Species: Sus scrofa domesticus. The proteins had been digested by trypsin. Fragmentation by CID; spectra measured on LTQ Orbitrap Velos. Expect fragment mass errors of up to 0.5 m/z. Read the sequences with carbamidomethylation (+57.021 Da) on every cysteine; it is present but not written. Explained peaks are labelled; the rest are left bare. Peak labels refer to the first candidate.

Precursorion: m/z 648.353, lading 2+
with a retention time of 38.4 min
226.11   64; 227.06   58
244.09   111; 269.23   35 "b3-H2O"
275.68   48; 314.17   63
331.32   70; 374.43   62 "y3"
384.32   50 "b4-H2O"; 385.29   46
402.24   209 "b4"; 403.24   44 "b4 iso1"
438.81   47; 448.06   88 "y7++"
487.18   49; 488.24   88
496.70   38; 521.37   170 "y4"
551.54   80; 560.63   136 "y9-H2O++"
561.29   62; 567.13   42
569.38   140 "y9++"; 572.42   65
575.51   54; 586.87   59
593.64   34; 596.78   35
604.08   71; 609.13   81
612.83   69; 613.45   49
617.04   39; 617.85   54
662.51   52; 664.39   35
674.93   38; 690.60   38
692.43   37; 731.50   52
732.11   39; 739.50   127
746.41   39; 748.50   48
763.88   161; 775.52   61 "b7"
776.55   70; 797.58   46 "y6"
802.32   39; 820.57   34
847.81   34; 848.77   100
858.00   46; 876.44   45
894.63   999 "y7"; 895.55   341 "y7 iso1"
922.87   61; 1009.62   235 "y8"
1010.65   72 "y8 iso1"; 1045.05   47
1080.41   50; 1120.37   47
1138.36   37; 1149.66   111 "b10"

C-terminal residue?
That is lysine (K).

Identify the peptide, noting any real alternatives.
ASQDPYIFKVK
Conf.: firm, 99%

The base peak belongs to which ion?
m/z 894.63 is identified as y7, representing the last 7 residues (PYIFKVK), charge 1+.

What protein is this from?
Cystatin domain-containing protein (LOC100516119, A0A5G2QWS2), residues 103 to 113 (shared; other genes: 2).